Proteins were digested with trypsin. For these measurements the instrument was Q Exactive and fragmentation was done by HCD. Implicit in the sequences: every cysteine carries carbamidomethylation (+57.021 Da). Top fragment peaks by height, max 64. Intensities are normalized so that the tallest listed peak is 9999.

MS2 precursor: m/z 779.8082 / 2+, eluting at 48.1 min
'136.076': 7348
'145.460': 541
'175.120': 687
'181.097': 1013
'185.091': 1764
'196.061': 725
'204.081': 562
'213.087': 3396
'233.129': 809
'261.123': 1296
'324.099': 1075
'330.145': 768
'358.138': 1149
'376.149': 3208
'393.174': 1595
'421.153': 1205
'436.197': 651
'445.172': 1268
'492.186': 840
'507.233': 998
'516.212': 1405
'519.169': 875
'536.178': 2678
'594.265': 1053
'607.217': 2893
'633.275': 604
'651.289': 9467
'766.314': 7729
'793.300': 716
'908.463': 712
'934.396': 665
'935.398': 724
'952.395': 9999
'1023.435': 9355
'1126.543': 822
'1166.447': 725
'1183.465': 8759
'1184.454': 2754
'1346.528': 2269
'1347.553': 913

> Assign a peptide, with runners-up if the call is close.
DPYCAWDGSACTR, almost certain

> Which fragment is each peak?
136.076: Y immonium; 175.120: y1; 185.091: a2; 213.087: b2; 233.129: internal PY-CO; 261.123: internal PY; 324.099: internal YC; 358.138: b3-H2O; 376.149: b3; 421.153: internal PYC; 436.197: y3; 507.233: y4; 536.178: b4; 594.265: y5; 607.217: b5; 633.275: y6-H2O; 651.289: y6; 766.314: y7; 793.300: b6; 934.396: y8-H2O; 935.398: y8-H2O iso1; 952.395: y8; 1023.435: y9; 1166.447: y10-NH3; 1183.465: y10; 1346.528: y11

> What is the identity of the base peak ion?
m/z 952.395 is y8: the last 8 residues (WDGSACTR), charge 1+.